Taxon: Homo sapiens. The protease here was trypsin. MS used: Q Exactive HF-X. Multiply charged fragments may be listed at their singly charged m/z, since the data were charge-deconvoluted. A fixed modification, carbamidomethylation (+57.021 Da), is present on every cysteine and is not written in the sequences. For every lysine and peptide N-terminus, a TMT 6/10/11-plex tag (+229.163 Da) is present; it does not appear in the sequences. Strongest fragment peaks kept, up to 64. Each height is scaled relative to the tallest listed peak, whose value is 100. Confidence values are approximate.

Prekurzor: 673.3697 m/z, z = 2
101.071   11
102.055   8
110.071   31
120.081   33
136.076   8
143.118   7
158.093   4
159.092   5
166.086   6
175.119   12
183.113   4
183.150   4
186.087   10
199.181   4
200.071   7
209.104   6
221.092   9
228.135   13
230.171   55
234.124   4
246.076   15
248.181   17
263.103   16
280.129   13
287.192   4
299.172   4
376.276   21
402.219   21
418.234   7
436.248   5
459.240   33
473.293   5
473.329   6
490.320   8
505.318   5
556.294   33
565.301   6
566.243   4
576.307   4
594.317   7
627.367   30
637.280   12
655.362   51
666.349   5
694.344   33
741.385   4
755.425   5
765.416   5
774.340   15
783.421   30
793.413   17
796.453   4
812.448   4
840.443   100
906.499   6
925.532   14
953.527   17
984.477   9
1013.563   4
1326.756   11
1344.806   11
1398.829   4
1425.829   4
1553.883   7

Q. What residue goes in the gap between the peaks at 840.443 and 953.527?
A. Gap 113.084: leucine or isoleucine (L/I), residue mass 113.084.

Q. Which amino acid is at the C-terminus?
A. It is phenylalanine (F).

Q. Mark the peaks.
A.
166.086: y1
280.129: y2
287.192: b1
402.219: b2
459.240: b3
556.294: b4
655.362: b5
783.421: b6
840.443: b7
953.527: b8
263.103: y2-NH3
765.416: b6-H2O
627.367: a5
755.425: a6
812.448: a7
925.532: a8
158.093: internal QG-CO
186.087: internal QG
228.135: internal VQ
299.172: internal QGI
101.071: immonium Q
120.081: immonium F
230.171: intact tag

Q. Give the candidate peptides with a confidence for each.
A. GDGPVQGIINF
Confidence: 0.99

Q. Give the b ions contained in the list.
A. b1, b2, b3, b4, b5, b6, b7 and b8.